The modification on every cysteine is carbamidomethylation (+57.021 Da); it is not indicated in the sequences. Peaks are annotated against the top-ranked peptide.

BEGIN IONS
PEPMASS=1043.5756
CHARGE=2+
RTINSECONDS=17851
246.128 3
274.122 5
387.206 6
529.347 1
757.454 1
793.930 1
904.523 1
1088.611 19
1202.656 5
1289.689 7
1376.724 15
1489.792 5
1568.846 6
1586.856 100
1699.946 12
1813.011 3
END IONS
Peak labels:
* 529.347 = y4
* 757.454 = y6
* 904.523 = y7
* 1088.611 = y9
* 1202.656 = y10
* 1289.689 = y11
* 1376.724 = y12
* 1489.792 = y13
* 1586.856 = y14
* 793.930 = y14++
* 1699.946 = y15
* 1813.011 = y16
* 274.122 = b2
* 387.206 = b3
* 1568.846 = y14-H2O
* 246.128 = a2
Proposed peptides:
- CIILPISSNPSFVELLQR (99%)
Theoretical neutral mass: 2085.1292 Da | Backbone bonds with an ion: 11 of 17 | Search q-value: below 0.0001 | Protein match: glycine--tRNA ligase (BN1205_077460, B9QBW5) | Protein positions: 658-675

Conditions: Organisms in this study: Homo sapiens and Toxoplasma gondii RH. Infected human fibroblasts were lysed in cell lysis buffer. Proteins were stacked on a NuPAGE gel and digested in-gel with trypsin. NanoLC-MS/MS used a 200 cm µPAC column, a 360-min gradient and a Q Exactive HF. Sample details: strain: RH AP2XII-1 mAID / AP2XI-2 mAID; material: infected human foreskin fibroblast cells; genotype: AP2XII-1 and AP2XI-2 conditional double knockdown (auxin-inducible degron); treatment: indole-3-acetic acid (AP2 depletion); time: 48 h; medium: DMEM with 10% fetal bovine serum. Cleaved with trypsin. Analysis was carried out on Q Exactive HF.